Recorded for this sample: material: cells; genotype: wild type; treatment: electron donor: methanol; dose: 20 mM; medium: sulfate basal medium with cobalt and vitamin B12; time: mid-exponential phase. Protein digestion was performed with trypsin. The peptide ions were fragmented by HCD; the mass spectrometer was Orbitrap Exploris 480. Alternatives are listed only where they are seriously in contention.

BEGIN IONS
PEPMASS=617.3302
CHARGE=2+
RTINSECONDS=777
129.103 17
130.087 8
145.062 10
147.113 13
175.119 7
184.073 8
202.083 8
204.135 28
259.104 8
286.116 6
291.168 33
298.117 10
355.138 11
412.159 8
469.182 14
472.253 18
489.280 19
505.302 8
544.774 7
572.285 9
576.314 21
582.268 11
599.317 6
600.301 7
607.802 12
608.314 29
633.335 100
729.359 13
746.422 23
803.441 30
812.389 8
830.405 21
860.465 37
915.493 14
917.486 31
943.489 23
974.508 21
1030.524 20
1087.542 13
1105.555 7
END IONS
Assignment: SRIDQETLSGK
How sure: 99%
Modified residues: none | Elemental formula: C50H88N16O20 | Monoisotopic mass: 1232.6361 Da | Order taken from the database: S1-D4, Q5-E6
Fragment assignments:
147.113 y1
204.135 y2
291.168 y3
505.302 y5
472.253 b4
729.359 b6
830.405 b7
943.489 b8
1030.524 b9
1087.542 b10
129.103 y1-H2O
130.087 y1-NH3
812.389 b7-H2O
915.493 a8